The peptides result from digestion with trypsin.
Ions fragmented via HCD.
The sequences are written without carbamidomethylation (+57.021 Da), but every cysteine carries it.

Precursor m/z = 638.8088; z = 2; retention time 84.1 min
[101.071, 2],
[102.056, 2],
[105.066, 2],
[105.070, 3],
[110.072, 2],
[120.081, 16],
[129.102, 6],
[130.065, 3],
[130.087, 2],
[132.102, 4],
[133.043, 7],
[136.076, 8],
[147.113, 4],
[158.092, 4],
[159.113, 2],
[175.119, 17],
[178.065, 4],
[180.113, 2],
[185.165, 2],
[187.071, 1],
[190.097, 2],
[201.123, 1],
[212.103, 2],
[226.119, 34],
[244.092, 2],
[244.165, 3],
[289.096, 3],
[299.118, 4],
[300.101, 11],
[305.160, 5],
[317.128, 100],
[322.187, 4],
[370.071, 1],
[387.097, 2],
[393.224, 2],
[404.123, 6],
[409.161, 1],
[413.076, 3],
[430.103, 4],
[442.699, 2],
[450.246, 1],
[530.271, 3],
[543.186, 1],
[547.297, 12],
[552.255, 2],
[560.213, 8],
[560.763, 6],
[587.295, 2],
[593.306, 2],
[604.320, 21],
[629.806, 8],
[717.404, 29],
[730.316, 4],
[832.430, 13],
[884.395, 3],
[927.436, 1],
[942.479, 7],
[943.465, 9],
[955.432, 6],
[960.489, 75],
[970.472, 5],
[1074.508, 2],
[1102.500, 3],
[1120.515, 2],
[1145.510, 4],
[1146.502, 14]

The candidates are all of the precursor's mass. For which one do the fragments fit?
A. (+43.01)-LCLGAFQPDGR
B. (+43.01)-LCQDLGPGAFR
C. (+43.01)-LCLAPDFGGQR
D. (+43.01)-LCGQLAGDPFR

(B)

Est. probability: 0.99
Peak assignments:
175.119  y1
322.187  y2
393.224  y3
450.246  y4
547.297  y5
604.320  y6
717.404  y7
832.430  y8
960.489  y9
1120.515  y10
560.763  y10++
317.128  b2
560.213  b4
730.316  b6
884.395  b8
955.432  b9
1102.500  b10
158.092  y1-NH3
305.160  y2-NH3
530.271  y5-NH3
587.295  y6-NH3
942.479  y9-H2O
943.465  y9-NH3
552.255  y10-NH3++
299.118  b2-H2O
543.186  b4-NH3
129.102  a1
927.436  a9
1074.508  a10
629.806  parent-H2O++
212.103  GPG internal
226.119  PGA internal
244.092  QD internal
289.096  CQ internal
404.123  CQD internal
101.071  imm. Q
120.081  imm. F
133.043  imm. C(cam)